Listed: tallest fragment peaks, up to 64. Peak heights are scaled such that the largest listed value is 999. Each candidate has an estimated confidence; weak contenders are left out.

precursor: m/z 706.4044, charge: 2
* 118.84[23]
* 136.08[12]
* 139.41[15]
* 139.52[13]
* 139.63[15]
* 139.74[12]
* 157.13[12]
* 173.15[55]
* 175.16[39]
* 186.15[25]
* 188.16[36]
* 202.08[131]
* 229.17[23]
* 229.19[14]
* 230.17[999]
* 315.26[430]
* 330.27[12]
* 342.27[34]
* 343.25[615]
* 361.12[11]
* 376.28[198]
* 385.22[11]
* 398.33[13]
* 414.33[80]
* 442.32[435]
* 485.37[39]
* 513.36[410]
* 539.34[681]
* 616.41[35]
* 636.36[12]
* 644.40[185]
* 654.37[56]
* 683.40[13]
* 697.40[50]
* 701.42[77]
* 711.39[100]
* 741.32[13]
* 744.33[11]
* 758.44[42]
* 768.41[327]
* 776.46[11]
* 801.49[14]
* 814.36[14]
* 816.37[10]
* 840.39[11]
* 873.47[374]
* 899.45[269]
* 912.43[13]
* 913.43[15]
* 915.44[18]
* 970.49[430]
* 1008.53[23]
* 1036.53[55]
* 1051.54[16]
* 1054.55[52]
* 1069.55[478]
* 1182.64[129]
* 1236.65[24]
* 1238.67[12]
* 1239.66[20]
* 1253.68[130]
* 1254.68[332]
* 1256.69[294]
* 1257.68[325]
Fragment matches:
| m/z | ion |
|---|---|
| 230.17 | cleaved tag |
| 539.34 | y2 |
| 343.25 | b1 |
| 1069.55 | y8 |
| 442.32 | b2 |
| 970.49 | y7 |
| 315.26 | a1 |
| 513.36 | b3 |
| 873.47 | b7 |
| 768.41 | y5 |
| 899.45 | y6 |
| 376.28 | y1 |
| 644.40 | b4 |
| 711.39 | y4 |
| 414.33 | a2 |
| 701.42 | b5 |
| 654.37 | y3 |
| 1036.53 | b8 |
| 697.40 | precursor-H2O^2 |
| 758.44 | b6 |
| 485.37 | a3 |
| 616.41 | a4 |
| 1051.54 | y8-H2O |
| 136.08 | immonium Y |
| 636.36 | y3-H2O |
| 361.12 | int(MGGD) |
Proposed peptide: [TMT6plex]-IVAMGGDYK[TMT6plex]
Est. probability: 99%
Modified residues: a TMT 6/10/11-plex tag on the N-terminus and a TMT 6/10/11-plex tag on K9 | Elemental formula: C58[13C]8H108N12[15N]2O17S | Calculated monoisotopic mass: 1410.7947 Da | Precursor mass error: -0.3 ppm | Cleavages seen: 8 of 8 | Observed mass: 1410.794 Da | Stretches of unproven order: none

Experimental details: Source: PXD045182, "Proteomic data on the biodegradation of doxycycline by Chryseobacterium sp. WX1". Sample from Chryseobacterium sp. P567. Conditions of this sample: strain: WX1; material: cells; time: 24 h; medium: doxycycline degradation medium. The enzyme used for digestion was trypsin. The fragmentation method was HCD, and the measurements were made on Orbitrap Exploris 480.